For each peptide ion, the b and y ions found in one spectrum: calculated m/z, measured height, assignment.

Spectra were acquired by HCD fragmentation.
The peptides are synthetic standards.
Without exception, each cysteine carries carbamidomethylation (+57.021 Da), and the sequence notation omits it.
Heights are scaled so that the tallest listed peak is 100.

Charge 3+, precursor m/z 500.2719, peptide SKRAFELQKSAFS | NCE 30
106.05(100) "y1"
216.13(4) "b2"
253.12(42) "y2"
295.67(12) "b5^2+"
360.20(38) "b6^2+"
372.24(8) "b3"
390.72(8) "y7^2+"
416.74(54) "b7^2+"
443.27(8) "b4"
455.24(4) "y8^2+"
480.77(19) "b8^2+"
539.28(35) "y5"
544.81(23) "b9^2+"
588.33(35) "b10^2+"
590.34(19) "b5"
623.85(96) "b11^2+"
642.34(8) "y11^2+"
697.38(92) "b12^2+"
706.39(8) "y12^2+"
719.38(62) "b6"
832.47(23) "b7"
960.53(35) "b8"
1088.62(4) "b9"

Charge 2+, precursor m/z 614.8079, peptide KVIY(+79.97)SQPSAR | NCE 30
175.12(11) "y1"
228.17(13) "b2"
246.16(4) "y2"
333.19(3) "y3"
341.25(9) "b3"
430.24(41) "y4"
501.23(32) "y8^2+"
550.76(9) "y9^2+"
558.30(7) "y5"
584.28(5) "b4"
645.33(27) "y6"
671.32(1) "b5"
799.38(8) "b6"
888.36(49) "y7"
983.46(4) "b8"
1001.45(100) "y8"
1054.50(2) "b9"
1100.51(42) "y9"

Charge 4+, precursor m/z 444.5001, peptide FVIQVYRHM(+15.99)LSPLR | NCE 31
175.12(24) "y1"
193.13(4) "y3^2+"
247.14(19) "b2"
288.20(3) "y2"
385.26(38) "y3"
435.24(2) "y7^2+"
472.29(23) "y4"
472.59(5) "y11^3+"
510.29(8) "y12^3+"
513.29(7) "y8^2+"
522.29(5) "b8^2+"
585.37(13) "y5"
594.82(45) "y9^2+"
644.35(100) "y10^2+"
708.38(80) "y11^2+"
764.92(6) "y12^2+"
869.47(4) "y7"

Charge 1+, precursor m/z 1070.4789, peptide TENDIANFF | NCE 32
166.09(1) "y1"
231.10(55) "b2"
313.15(11) "y2"
345.14(15) "b3"
460.17(100) "b4"
573.25(9) "b5"
644.29(8) "b6"
758.33(1) "b7"
905.40(5) "b8"